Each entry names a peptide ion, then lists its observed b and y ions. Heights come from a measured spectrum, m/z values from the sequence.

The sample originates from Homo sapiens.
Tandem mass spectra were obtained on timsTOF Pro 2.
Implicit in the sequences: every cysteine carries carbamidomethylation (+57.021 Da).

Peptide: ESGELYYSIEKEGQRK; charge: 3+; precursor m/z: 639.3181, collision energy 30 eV
[403.15, 54] b4; [437.74, 55] y7++
[494.28, 6] y8++; [537.80, 90] y9++
[619.33, 51] y10++; [700.86, 90] y11++
[743.34, 61] b13++; [757.40, 100] y12++
[821.93, 53] y13++; [850.44, 86] y14++
[874.47, 44] y7; [893.95, 54] y15++
[1074.59, 26] y9

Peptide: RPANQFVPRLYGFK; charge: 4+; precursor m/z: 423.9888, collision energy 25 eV
[254.16, 100] b2; [351.20, 70] y3
[439.24, 55] b4; [440.76, 78] y7++
[490.29, 89] y8++; [514.27, 80] y4
[567.30, 33] b5; [627.35, 30] y5
[714.37, 36] b6; [880.50, 19] y7
[979.57, 24] y8

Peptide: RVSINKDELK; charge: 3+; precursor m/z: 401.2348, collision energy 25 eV
[343.21, 63] b3; [407.23, 100] b7++
[456.29, 44] b4; [504.27, 59] y4
[528.30, 50] b9++; [570.34, 44] b5
[632.36, 34] y5; [698.43, 33] b6
[746.40, 37] y6; [942.50, 49] b8

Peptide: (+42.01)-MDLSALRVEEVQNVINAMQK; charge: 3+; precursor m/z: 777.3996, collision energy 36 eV
[289.09, 48] b2; [402.17, 19] b3
[406.21, 54] y3; [489.20, 69] b4
[591.29, 52] y5; [643.33, 100] b11++
[704.38, 53] y6; [764.38, 64] b13++
[813.91, 50] b14++; [829.42, 61] b7
[829.44, 28] y14++; [885.98, 54] y15++
[917.49, 41] y8; [921.50, 67] y16++
[965.01, 27] y17++; [1021.56, 46] y18++
[1028.51, 63] b18++; [1045.55, 33] y9
[1057.53, 39] b9; [1079.07, 19] y19++
[1186.58, 41] b10; [1285.65, 30] b11
[1413.70, 20] b12

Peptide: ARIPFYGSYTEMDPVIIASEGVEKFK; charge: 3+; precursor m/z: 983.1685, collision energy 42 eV
[462.25, 60] y8++; [585.35, 65] b5
[643.31, 91] b11++; [707.41, 79] y6
[708.91, 65] y13++; [766.35, 72] b13++
[836.45, 41] y7; [864.41, 100] b15++
[920.95, 50] b16++; [923.48, 24] y8
[977.49, 89] b17++; [994.52, 26] y9
[1055.53, 80] b9; [1100.55, 83] y20++
[1107.60, 55] y10; [1121.05, 66] b20++
[1156.58, 49] b10; [1220.69, 32] y11
[1285.62, 41] b11; [1416.66, 29] b12
[1416.81, 24] y13; [1531.69, 57] b13
[1531.84, 54] y14

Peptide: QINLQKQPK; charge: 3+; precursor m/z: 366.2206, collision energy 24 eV
[242.15, 59] b2; [244.17, 100] y2
[356.19, 63] b3; [371.23, 96] y6++
[372.22, 32] y3; [428.26, 81] y7++
[500.32, 35] y4; [628.38, 41] y5
[725.43, 34] b6; [741.46, 47] y6
[855.50, 59] y7

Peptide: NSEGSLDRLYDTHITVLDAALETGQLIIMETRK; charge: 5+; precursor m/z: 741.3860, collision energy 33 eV
[331.12, 4] b3; [445.76, 57] y7++
[533.30, 66] y4; [594.84, 38] y10++
[625.79, 20] b11++; [645.37, 63] y11++
[664.34, 58] y5; [709.89, 40] y12++
[744.84, 48] b13++; [766.43, 74] y13++
[777.43, 35] y6; [801.95, 34] y14++
[837.47, 45] y15++; [890.51, 74] y7
[894.98, 38] y16++; [901.44, 47] b16++
[951.52, 41] y17++; [972.47, 27] b9
[1003.60, 37] y8; [1015.49, 100] b18++
[1051.01, 53] b19++; [1051.58, 25] y19++
[1086.53, 76] b20++; [1108.12, 43] y20++
[1188.68, 29] y10; [1289.72, 24] y11
[1351.61, 9] b12

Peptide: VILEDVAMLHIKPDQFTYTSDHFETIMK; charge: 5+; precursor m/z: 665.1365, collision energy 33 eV
[453.23, 67] y7++; [492.29, 54] y4
[554.26, 47] y9++; [621.33, 100] y5
[686.32, 24] y11++; [736.84, 38] y12++
[740.42, 22] b7; [768.40, 37] y6
[810.37, 49] y13++; [874.40, 63] y14++
[905.45, 13] y7; [980.44, 48] y16++
[1020.48, 58] y8; [1044.49, 57] y17++
[1101.03, 60] y18++; [1107.51, 37] y9
[1169.56, 34] y19++; [1208.56, 38] y10
[1226.10, 45] y20++; [1291.62, 58] y21++
[1371.62, 5] y11; [1472.67, 32] y12
[1619.74, 29] y13